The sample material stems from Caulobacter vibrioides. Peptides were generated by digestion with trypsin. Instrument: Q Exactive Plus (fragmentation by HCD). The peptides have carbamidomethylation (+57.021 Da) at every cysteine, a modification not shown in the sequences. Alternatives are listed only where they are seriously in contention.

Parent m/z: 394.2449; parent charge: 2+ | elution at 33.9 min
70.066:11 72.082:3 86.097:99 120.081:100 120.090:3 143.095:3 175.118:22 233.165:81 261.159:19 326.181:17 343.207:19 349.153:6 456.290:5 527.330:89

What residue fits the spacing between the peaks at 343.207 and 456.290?
The difference is 113.083, which corresponds to leucine or isoleucine (L/I), residue mass 113.084.

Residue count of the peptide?
Length: 7 residues.

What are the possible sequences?
FIALPAR, very high

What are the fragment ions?
immonium P	70.07
immonium L/I	86.10
immonium F	120.08
y1	175.12
a2	233.17
b2	261.16
y3-NH3	326.18
y3	343.21
y4	456.29
y5	527.33

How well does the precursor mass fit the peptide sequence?
The theoretical value, m/z 394.2449, yields a relative error of 0.0 ppm.

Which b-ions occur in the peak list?
b2.

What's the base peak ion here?
m/z 120.081 is due to immonium F, that is, the immonium ion of phenylalanine.

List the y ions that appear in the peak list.
y1, y3, y4 and y5.